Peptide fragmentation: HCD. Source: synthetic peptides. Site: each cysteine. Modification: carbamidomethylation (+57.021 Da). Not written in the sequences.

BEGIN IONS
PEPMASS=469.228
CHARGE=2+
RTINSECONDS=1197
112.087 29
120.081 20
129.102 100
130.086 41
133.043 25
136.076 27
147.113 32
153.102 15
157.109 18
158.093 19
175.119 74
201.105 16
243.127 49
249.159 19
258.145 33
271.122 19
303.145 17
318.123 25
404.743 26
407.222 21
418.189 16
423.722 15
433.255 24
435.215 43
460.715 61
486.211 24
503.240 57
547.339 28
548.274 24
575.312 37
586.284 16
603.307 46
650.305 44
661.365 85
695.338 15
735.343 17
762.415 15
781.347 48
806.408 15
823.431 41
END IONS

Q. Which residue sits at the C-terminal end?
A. The residue is arginine (R).

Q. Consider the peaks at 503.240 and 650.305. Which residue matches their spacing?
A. The interval measures 147.065 and matches phenylalanine (F), residue mass 147.068.

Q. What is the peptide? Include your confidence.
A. RMFPACR
Estimated probability: 0.99
Alternative assignments: -

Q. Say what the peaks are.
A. 112.087 (imm R-NH3); 120.081 (imm F); 133.043 (imm C(cam)); 157.109 (y1-H2O); 158.093 (y1-NH3); 175.119 (y1); 271.122 (b2-NH3); 318.123 (y2-NH3); 407.222 (a3); 418.189 (b3-NH3); 435.215 (b3); 460.715 (precursor-NH3^2); 486.211 (y4-NH3); 503.240 (y4); 575.312 (a5); 586.284 (b5-NH3); 603.307 (b5); 650.305 (y5); 781.347 (y6)

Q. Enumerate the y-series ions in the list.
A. y1, y4, y5 and y6.

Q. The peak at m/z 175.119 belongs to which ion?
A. The peak at m/z 175.119 is assigned to y1, which represents the last residue (R), charge 1+.

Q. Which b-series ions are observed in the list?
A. b3 and b5.